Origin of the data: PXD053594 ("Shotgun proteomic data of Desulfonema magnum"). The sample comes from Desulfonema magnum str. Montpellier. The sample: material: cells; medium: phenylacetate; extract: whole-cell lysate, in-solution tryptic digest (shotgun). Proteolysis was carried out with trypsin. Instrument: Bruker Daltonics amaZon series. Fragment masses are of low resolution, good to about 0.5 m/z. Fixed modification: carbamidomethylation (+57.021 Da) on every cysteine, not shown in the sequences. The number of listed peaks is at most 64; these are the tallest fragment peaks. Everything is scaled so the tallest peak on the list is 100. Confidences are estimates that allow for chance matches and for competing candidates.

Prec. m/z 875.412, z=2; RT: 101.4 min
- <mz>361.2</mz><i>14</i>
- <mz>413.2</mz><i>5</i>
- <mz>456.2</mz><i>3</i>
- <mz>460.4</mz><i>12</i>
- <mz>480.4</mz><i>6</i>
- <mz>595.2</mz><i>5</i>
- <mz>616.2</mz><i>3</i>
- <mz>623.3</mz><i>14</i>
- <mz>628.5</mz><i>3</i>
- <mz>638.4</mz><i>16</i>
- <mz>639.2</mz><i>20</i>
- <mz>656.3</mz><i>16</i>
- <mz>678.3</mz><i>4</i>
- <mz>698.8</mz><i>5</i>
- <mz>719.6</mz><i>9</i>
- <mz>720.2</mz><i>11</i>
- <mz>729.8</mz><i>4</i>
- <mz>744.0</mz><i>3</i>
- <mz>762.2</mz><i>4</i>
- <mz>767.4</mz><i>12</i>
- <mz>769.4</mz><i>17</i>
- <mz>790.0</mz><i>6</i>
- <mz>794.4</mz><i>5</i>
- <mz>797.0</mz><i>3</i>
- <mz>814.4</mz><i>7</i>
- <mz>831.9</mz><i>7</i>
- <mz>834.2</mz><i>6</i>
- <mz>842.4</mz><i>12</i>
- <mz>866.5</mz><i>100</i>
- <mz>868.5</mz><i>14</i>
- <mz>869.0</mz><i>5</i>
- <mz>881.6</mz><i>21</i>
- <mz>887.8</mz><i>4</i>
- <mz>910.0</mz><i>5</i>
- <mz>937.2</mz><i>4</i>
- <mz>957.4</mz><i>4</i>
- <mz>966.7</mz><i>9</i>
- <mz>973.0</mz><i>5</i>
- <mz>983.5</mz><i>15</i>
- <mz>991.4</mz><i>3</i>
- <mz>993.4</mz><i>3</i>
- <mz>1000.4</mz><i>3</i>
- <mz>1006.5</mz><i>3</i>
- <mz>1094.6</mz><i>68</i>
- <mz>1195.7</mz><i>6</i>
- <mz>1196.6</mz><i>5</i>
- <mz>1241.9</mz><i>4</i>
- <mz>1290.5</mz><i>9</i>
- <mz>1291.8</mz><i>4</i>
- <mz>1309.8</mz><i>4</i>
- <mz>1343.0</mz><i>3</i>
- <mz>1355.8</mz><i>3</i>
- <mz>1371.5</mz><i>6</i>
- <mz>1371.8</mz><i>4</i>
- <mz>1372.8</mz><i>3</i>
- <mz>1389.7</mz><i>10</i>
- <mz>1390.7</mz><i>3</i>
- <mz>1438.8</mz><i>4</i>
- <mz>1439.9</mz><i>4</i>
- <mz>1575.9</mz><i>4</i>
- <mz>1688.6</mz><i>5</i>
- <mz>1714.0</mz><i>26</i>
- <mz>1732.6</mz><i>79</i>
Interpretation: VIVENTPDDGSYVWR
Reliability: 99%
Chemical formula: C78H116N20O26 | Matched intensity: 56% | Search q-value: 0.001 | Source protein: DUF1566 (dnm_003280, A0A975BEP1) | Location: 198-212
Marked peaks:
- <mz>361.2</mz><i>14</i> y2
- <mz>413.2</mz><i>5</i> a4
- <mz>456.2</mz><i>3</i> ?
- <mz>460.4</mz><i>12</i> y3
- <mz>480.4</mz><i>6</i> ?
- <mz>595.2</mz><i>5</i> ?
- <mz>616.2</mz><i>3</i> ?
- <mz>623.3</mz><i>14</i> y4
- <mz>628.5</mz><i>3</i> a6
- <mz>638.4</mz><i>16</i> b6-H2O
- <mz>639.2</mz><i>20</i> b6-NH3
- <mz>656.3</mz><i>16</i> b6
- <mz>678.3</mz><i>4</i> ?
- <mz>698.8</mz><i>5</i> ?
- <mz>719.6</mz><i>9</i> ?
- <mz>720.2</mz><i>11</i> y12^2
- <mz>729.8</mz><i>4</i> ?
- <mz>744.0</mz><i>3</i> ?
- <mz>762.2</mz><i>4</i> ?
- <mz>767.4</mz><i>12</i> y6
- <mz>769.4</mz><i>17</i> y13^2
- <mz>790.0</mz><i>6</i> ?
- <mz>794.4</mz><i>5</i> ?
- <mz>797.0</mz><i>3</i> ?
- <mz>814.4</mz><i>7</i> ?
- <mz>831.9</mz><i>7</i> ?
- <mz>834.2</mz><i>6</i> ?
- <mz>842.4</mz><i>12</i> ?
- <mz>866.5</mz><i>100</i> p-H2O^2
- <mz>868.5</mz><i>14</i> b8
- <mz>869.0</mz><i>5</i> ?
- <mz>881.6</mz><i>21</i> ?
- <mz>887.8</mz><i>4</i> ?
- <mz>910.0</mz><i>5</i> ?
- <mz>937.2</mz><i>4</i> ?
- <mz>957.4</mz><i>4</i> ?
- <mz>966.7</mz><i>9</i> ?
- <mz>973.0</mz><i>5</i> ?
- <mz>983.5</mz><i>15</i> b9
- <mz>991.4</mz><i>3</i> ?
- <mz>993.4</mz><i>3</i> ?
- <mz>1000.4</mz><i>3</i> ?
- <mz>1006.5</mz><i>3</i> ?
- <mz>1094.6</mz><i>68</i> y9
- <mz>1195.7</mz><i>6</i> y10
- <mz>1196.6</mz><i>5</i> y10 M+1
- <mz>1241.9</mz><i>4</i> ?
- <mz>1290.5</mz><i>9</i> b12
- <mz>1291.8</mz><i>4</i> ?
- <mz>1309.8</mz><i>4</i> ?
- <mz>1343.0</mz><i>3</i> ?
- <mz>1355.8</mz><i>3</i> ?
- <mz>1371.5</mz><i>6</i> ?
- <mz>1371.8</mz><i>4</i> b13-H2O
- <mz>1372.8</mz><i>3</i> ?
- <mz>1389.7</mz><i>10</i> b13
- <mz>1390.7</mz><i>3</i> b13 M+1
- <mz>1438.8</mz><i>4</i> y12
- <mz>1439.9</mz><i>4</i> y12 M+1
- <mz>1575.9</mz><i>4</i> b14
- <mz>1688.6</mz><i>5</i> ?
- <mz>1714.0</mz><i>26</i> ?
- <mz>1732.6</mz><i>79</i> ?